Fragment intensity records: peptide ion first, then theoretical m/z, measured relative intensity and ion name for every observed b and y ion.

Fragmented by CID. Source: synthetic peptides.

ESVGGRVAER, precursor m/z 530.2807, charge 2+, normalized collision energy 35
175.12 ... 23.00% [y1]
217.08 ... 2.00% [b2]
304.16 ... 3.00% [y2]
316.15 ... 1.00% [b3]
344.20 ... 2.00% [y6^2]
373.17 ... 3.00% [b4]
375.20 ... 11.00% [y3]
422.24 ... 8.00% [y8^2]
465.76 ... 100.00% [y9^2]
474.27 ... 17.00% [y4]
586.29 ... 5.00% [b6]
685.36 ... 4.00% [b7]
744.41 ... 2.00% [y7]
756.40 ... 9.00% [b8]
885.44 ... 37.99% [b9]

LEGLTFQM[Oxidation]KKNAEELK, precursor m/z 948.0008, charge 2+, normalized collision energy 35
703.36 ... 18.18% [y6]
741.88 ... 18.18% [y12^2]
789.41 ... 18.18% [b7]
798.43 ... 18.18% [y13^2]
826.94 ... 100.00% [y14^2]
831.46 ... 36.35% [y7]
959.55 ... 18.18% [y8]
1064.54 ... 9.09% [b9]
1106.59 ... 18.18% [y9]
1192.64 ... 18.18% [b10]
1234.65 ... 9.09% [y10]
1381.71 ... 18.18% [y11]
1482.76 ... 9.09% [y12]

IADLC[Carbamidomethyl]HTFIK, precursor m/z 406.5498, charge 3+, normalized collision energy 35
147.11 ... 4.44% [y1]
185.13 ... 33.33% [b2]
300.16 ... 4.44% [b3]
508.31 ... 15.55% [y4]
517.26 ... 97.75% [y8^2]
552.78 ... 100.00% [y9^2]
645.37 ... 4.44% [y5]
805.40 ... 4.44% [y6]
958.45 ... 4.44% [b8]

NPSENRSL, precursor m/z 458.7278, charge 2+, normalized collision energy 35
212.10 ... 15.38% [b2]
219.13 ... 46.14% [y2]
349.66 ... 11.54% [b6^2]
353.18 ... 11.54% [y6^2]
375.24 ... 50.00% [y3]
393.18 ... 100.00% [b7^2]
401.71 ... 69.24% [y7^2]
428.18 ... 7.69% [b4]
489.28 ... 23.07% [y4]
618.32 ... 19.23% [y5]
698.32 ... 96.14% [b6]
705.35 ... 23.07% [y6]

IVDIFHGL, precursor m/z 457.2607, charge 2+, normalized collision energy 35
213.16 ... 30.00% [b2]
326.18 ... 2.00% [y3]
328.19 ... 7.00% [b3]
400.72 ... 2.00% [y7^2]
441.27 ... 4.00% [b4]
473.25 ... 10.00% [y4]
586.33 ... 8.00% [y5]
701.36 ... 100.00% [y6]
725.40 ... 1.00% [b6]
800.43 ... 6.00% [y7]

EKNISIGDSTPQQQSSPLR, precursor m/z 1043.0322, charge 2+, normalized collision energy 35
372.19 ... 2.33% [b3]
385.26 ... 9.30% [y3]
472.29 ... 9.30% [y4]
485.27 ... 5.81% [b4]
520.78 ... 2.33% [y9^2]
559.32 ... 12.79% [y5]
572.30 ... 2.33% [b5]
685.39 ... 6.98% [b6]
687.38 ... 15.11% [y6]
742.41 ... 3.49% [b7]
800.90 ... 2.33% [y15^2]
807.39 ... 2.33% [b15^2]
815.44 ... 12.79% [y7]
857.44 ... 40.70% [b8]
899.43 ... 2.33% [b17^2]
914.46 ... 6.98% [y17^2]
943.50 ... 5.81% [y8]
944.47 ... 8.14% [b9]
955.98 ... 3.49% [b18^2]
978.51 ... 32.57% [y18^2]
1141.60 ... 18.60% [y10]
1142.57 ... 6.98% [b11]
1228.63 ... 88.38% [y11]
1270.63 ... 4.65% [b12]
1343.66 ... 13.95% [y12]
1398.69 ... 3.49% [b13]
1400.68 ... 100.00% [y13]
1513.76 ... 24.41% [y14]
1526.74 ... 4.65% [b14]
1600.79 ... 51.17% [y15]
1613.78 ... 4.65% [b15]
1700.81 ... 4.65% [b16]
1713.88 ... 10.47% [y16]
1827.92 ... 3.49% [y17]
1910.95 ... 2.33% [b18]

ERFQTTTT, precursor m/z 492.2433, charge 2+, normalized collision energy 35
221.11 ... 30.44% [y2]
286.15 ... 21.74% [b2]
322.16 ... 13.05% [y3]
423.21 ... 100.00% [y4]
427.72 ... 8.70% [y7^2]
433.22 ... 69.58% [b3]
561.28 ... 39.14% [b4]
662.33 ... 30.44% [b5]
698.34 ... 17.40% [y6]
763.37 ... 56.54% [b6]
864.42 ... 56.54% [b7]

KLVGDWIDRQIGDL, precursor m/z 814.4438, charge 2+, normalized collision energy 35
242.19 ... 1.00% [b2]
341.25 ... 3.00% [b3]
398.28 ... 2.00% [b4]
417.23 ... 2.00% [y4]
513.30 ... 14.00% [b5]
542.30 ... 2.00% [b9^2]
606.33 ... 9.00% [b10^2]
615.81 ... 1.00% [y10^2]
662.87 ... 31.01% [b11^2]
691.38 ... 10.00% [b12^2]
693.85 ... 3.00% [y12^2]
699.38 ... 8.00% [b6]
701.39 ... 27.00% [y6]
748.90 ... 100.00% [b13^2]
750.40 ... 6.00% [y13^2]
927.49 ... 23.00% [b8]
929.51 ... 9.00% [y8]
1083.59 ... 8.00% [b9]
1115.58 ... 26.00% [y9]
1211.65 ... 4.00% [b10]
1230.61 ... 3.00% [y10]
1287.63 ... 15.00% [y11]
1386.70 ... 12.00% [y12]
1499.79 ... 5.00% [y13]

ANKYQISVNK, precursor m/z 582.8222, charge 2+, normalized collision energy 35
186.09 ... 2.70% [b2]
261.16 ... 13.51% [y2]
303.16 ... 2.70% [b5^2]
314.18 ... 8.11% [b3]
344.70 ... 2.70% [y6^2]
360.22 ... 6.76% [y3]
403.21 ... 5.40% [b7^2]
426.23 ... 5.40% [y7^2]
447.26 ... 44.60% [y4]
452.75 ... 2.70% [b8^2]
477.25 ... 25.68% [b4]
490.28 ... 67.58% [y8^2]
509.77 ... 4.05% [b9^2]
547.30 ... 29.74% [y9^2]
560.34 ... 100.00% [y5]
605.30 ... 12.16% [b5]
688.40 ... 31.08% [y6]
718.39 ... 29.74% [b6]
805.42 ... 5.40% [b7]
851.46 ... 82.42% [y7]
904.49 ... 10.81% [b8]
979.56 ... 10.81% [y8]
1018.53 ... 9.46% [b9]

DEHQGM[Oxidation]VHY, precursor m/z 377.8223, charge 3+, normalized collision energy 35
182.08 ... 28.86% [y1]
245.08 ... 19.23% [b2]
255.60 ... 3.85% [b4^2]
283.13 ... 13.46% [y4^2]
284.11 ... 3.85% [b5^2]
311.64 ... 25.00% [y5^2]
319.14 ... 15.38% [y2]
357.63 ... 76.90% [b6^2]
382.14 ... 1.92% [b3]
418.21 ... 51.90% [y3]
444.20 ... 100.00% [y7^2]
475.69 ... 55.76% [b8^2]
508.72 ... 17.31% [y8^2]
510.19 ... 7.69% [b4]
565.24 ... 11.54% [y4]
567.22 ... 5.77% [b5]
622.27 ... 5.77% [y5]